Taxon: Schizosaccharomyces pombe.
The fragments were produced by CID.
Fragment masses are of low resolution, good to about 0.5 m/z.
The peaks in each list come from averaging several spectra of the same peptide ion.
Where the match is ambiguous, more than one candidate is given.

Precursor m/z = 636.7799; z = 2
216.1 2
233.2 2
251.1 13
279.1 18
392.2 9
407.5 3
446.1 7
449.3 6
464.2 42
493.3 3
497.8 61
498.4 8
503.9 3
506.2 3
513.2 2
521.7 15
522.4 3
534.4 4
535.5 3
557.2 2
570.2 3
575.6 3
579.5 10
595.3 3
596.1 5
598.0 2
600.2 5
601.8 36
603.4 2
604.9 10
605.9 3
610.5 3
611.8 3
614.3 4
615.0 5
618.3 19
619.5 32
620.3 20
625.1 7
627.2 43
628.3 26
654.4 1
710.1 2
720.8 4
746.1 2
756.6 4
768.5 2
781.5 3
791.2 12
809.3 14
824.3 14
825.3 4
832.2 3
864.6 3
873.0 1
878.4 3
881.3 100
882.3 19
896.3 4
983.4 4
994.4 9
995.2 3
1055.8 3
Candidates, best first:
* DYIGGM[Oxidation]GVSSDR | 99%
Modifications: oxidation on M6; Formula: C51H81N15O21S; Monoisotopic mass: 1271.5452 Da; Backbone bonds with an ion: 9 of 11; From protein: Glycerol-3-phosphate dehydrogenase, mitochondrial (gut2, O14400); Protein positions: 629-640; Protein's organism: Schizosaccharomyces pombe; Residues the ladder does not order: G7-V8, D11-R12
Peak identities:
y9	881.3
y10^2+	497.8
y4	464.2
y6	620.3
y9 isotope	882.3
b2	279.1
b8	809.3
y8	824.3
a2	251.1
b8-H2O	791.2
y11^2+	579.5
y10	994.4
b3	392.2
y4-H2O	446.1
b4	449.3
b9	896.3
b10	983.4
y8 isotope	825.3
b9-H2O	878.4
b5	506.2